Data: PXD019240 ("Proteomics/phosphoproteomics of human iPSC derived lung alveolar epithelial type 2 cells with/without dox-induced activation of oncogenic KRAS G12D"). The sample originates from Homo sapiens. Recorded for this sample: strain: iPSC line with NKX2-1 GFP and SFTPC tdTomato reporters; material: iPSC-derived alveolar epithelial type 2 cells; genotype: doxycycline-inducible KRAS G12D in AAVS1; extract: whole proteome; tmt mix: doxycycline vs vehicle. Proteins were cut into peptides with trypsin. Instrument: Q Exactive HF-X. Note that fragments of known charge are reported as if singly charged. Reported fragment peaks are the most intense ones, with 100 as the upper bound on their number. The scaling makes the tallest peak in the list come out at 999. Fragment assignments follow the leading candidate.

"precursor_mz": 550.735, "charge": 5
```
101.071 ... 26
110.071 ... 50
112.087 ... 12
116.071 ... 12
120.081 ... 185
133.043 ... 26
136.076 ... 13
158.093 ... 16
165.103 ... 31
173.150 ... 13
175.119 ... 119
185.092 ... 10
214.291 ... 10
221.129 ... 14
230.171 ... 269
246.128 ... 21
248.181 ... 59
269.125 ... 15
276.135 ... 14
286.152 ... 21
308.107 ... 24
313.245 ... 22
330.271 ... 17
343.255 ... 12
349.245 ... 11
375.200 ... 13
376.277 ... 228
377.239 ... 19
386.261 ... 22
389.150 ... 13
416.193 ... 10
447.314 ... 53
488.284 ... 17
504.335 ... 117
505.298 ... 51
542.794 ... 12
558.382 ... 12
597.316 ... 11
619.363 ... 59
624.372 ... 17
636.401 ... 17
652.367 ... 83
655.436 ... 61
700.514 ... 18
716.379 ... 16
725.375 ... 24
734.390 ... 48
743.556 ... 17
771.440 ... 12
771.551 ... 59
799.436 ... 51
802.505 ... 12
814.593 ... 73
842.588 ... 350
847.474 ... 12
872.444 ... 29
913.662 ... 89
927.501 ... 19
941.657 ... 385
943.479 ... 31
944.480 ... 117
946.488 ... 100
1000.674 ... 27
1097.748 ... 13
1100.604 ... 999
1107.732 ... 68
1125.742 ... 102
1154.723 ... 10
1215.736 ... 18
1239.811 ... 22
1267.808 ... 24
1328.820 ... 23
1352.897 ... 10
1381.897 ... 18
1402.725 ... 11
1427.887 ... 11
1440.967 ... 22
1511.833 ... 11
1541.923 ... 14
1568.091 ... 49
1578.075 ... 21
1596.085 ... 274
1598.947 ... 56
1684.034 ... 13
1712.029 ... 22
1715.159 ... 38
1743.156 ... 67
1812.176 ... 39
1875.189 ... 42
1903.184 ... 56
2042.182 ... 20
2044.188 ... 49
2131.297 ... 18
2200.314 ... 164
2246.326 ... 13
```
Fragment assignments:
mz,ion
120.081,imm(F)
133.043,imm(C(cam))
230.171,whole tag
343.255,b1
376.277,y1
389.150,internal C(cam)LD
447.314,y2
504.335,y3
558.382,internal SIK(tmt)
619.363,y4
655.436,internal PSIK(tmt)
700.514,b2
716.379,y5-H2O
734.390,y5
743.556,a3
771.551,b3
802.505,internal PSIK(tmt)F
814.593,a4
842.588,b4
847.474,y6
913.662,a5
941.657,b5
1097.748,a7
1107.732,b7-H2O
1125.742,b7
1511.833,y9
1568.091,a9
1578.075,b9-H2O
1596.085,b9
1715.159,a10
1743.156,b10
1875.189,a11
1903.184,b11
2131.297,b13
2246.326,b14
First choice: (tmt)-IK(tmt)AAVPSIK(tmt)FC(cam)LDN(deam)GAK(tmt)
Estimated probability: 99%
Competing matches: none in contention
Modifications: a TMT 6/10/11-plex tag on the N-terminus, a TMT 6/10/11-plex tag on K2, a TMT 6/10/11-plex tag on K9, carbamidomethylation on C11, deamidation on N14 and a TMT 6/10/11-plex tag on K17 | Formula: C114[13C]16H217N25[15N]4O32S | Calculated mass: 2748.6383 Da | Explained intensity: 51% | Bonds covered: 15 of 16 | Measured neutral mass: 2748.639 Da | Residues the ladder does not order: P6-S7